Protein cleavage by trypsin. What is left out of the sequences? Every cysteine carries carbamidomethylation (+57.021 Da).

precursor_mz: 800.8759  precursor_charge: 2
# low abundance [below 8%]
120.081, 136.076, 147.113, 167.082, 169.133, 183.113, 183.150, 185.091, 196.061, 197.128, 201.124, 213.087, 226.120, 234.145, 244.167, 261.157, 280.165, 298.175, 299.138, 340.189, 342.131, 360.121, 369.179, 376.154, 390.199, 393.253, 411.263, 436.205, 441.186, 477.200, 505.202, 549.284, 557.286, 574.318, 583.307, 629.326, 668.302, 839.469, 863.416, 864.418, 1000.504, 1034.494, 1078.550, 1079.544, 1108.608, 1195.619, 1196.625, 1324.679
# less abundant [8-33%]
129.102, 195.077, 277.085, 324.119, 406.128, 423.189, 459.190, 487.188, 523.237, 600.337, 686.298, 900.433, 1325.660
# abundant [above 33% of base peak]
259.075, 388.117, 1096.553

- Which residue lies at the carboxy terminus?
  K = lysine.

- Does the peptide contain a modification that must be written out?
  Yes, the peptide carries oxidation on M2.

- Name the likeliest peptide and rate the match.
  1) EM[+15.9949]EVPVTIYSSDSK, near certain

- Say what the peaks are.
  y10: 1096.553
b3-H2O: 388.117
b2-H2O: 259.075
b3: 406.128
y6: 686.298
y8: 900.433
b2: 277.085
y5: 523.237
y1-H2O: 129.102
b4-H2O: 487.188
b2-CH4SO: 213.087
internal-VP-CO: 169.133
internal-PVT: 298.175
y2: 234.145
a4: 477.200
internal-VT-H2O: 183.113
immonium Y: 136.076
internal-VP: 197.128
b4: 505.202
internal-PVT-H2O: 280.165
internal-PVTI: 411.263
internal-VT: 201.124
y1: 147.113
b3-CH4SO: 342.131
y4: 436.205
internal-M[+15.9949]EV: 376.154
y10-H2O: 1078.550
y11: 1195.619
y12: 1324.679

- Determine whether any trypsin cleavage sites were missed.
  Count: 0.

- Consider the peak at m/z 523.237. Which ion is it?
  m/z 523.237 represents y5, namely the last 5 residues (SSDSK), charge 1+.

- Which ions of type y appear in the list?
  y1, y2, y4, y5, y6, y8, y10, y11 and y12.

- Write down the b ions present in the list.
  b2, b3 and b4.